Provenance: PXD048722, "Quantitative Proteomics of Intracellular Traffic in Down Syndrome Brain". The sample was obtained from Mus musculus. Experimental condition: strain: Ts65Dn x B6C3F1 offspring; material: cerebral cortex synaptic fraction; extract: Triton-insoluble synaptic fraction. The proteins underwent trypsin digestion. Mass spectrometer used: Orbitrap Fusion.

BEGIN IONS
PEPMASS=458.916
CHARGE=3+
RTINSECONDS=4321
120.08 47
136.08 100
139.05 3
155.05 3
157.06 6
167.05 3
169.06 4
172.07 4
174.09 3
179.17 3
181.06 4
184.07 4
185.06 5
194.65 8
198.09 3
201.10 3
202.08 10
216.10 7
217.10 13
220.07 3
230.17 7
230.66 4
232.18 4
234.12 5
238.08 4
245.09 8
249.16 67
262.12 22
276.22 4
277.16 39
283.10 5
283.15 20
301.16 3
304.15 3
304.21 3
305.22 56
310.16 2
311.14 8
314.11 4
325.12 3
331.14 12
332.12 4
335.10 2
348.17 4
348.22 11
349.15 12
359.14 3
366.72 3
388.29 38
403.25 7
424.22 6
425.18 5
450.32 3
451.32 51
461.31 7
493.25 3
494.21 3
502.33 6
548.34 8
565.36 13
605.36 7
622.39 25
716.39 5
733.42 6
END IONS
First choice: LYFNSQGNK[TMTpro], 98%
Calculated monoisotopic mass: 1373.7264 Da; Intensity explained: 72%; Backbone bonds with an ion: 5 of 8; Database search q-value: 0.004; Source protein: DmX-like protein 2 (Dmxl2, Q8BPN8); Taxon: Mus musculus; Measured neutral mass: 1373.726 Da; Residues whose order the peaks leave open: L1-Y2, N4-Q6
Peak annotations: 451.32 [y1] | 565.36 [y2] | 622.39 [y3] | 277.16 [b2] | 424.22 [b3] | 548.34 [y2-17] | 605.36 [y3-17] | 733.42 [y4-17] | 249.16 [a2] | 172.07 [internal GN] | 174.09 [internal NS-28] | 184.07 [internal NS-18] | 198.09 [internal SQ-18] | 202.08 [internal NS] | 216.10 [internal SQ] | 234.12 [internal FN-28] | 262.12 [internal FN] | 283.15 [internal YF-28] | 311.14 [internal YF] | 331.14 [internal FNS-18] | 349.15 [internal FNS] | 425.18 [internal YFN] | 120.08 [immonium F] | 136.08 [immonium Y] | 305.22 [tag ion]